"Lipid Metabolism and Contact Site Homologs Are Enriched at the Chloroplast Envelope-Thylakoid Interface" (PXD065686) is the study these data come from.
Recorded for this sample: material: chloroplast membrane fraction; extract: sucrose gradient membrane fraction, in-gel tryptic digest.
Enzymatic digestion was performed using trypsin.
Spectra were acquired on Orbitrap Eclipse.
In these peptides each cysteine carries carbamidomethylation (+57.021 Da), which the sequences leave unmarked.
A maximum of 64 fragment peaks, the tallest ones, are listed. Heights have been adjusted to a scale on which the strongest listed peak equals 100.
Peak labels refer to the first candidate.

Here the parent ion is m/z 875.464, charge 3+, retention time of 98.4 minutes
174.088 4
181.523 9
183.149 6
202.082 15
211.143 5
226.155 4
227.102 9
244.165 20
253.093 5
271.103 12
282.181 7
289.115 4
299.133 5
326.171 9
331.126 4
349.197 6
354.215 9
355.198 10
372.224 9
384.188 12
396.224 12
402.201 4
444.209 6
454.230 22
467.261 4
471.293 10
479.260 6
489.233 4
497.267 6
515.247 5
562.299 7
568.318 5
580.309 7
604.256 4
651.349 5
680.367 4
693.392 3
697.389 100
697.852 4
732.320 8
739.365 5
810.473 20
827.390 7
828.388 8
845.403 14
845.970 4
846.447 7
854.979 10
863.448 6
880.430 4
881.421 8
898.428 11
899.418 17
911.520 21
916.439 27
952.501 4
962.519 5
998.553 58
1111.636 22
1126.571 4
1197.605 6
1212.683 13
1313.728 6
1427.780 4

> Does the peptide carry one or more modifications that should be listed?
Modifications to report: none.

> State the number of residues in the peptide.
The peptide is 25 residues long.

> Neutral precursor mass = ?
Applying (m/z − 1.00728) × 3 yields 2623.370 Da.

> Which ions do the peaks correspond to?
{"244.165": "y2+", "372.224": "y3+", "471.293": "y4+", "697.389": "y6+", "349.197": "y6++", "810.473": "y7+", "911.520": "y8+", "998.553": "y9+", "1111.636": "y10+", "1212.683": "y11+", "1313.728": "y12+", "1427.780": "y13+", "854.979": "y16++", "202.082": "b2+", "289.115": "b3+", "402.201": "b4+", "489.233": "b5+", "604.256": "b6+", "732.320": "b7+", "845.403": "b8+", "916.439": "b9+", "1126.571": "b11+", "1197.605": "b12+", "226.155": "y2-H2O+", "354.215": "y3-H2O+", "355.198": "y3-NH3+", "680.367": "y6-NH3+", "845.970": "y16-H2O++", "271.103": "b3-H2O+", "384.188": "b4-H2O+", "827.390": "b8-H2O+", "898.428": "b9-H2O+", "899.418": "b9-NH3+", "174.088": "a2+", "183.149": "int PL-CO", "211.143": "int PL", "227.102": "int PE", "282.181": "int LAP", "326.171": "int PEV", "331.126": "int SDQ", "396.224": "int PLAN", "444.209": "int LSDQ", "454.230": "int PEVQ"}

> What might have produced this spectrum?
NSSLSDQLAPLANTTLSTLPEVQPK (confidence 99%)

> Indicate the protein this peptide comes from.
Smr domain-containing protein (KIW84_042401, A0A9D4XCW5, Pisum sativum), residues 61 to 85.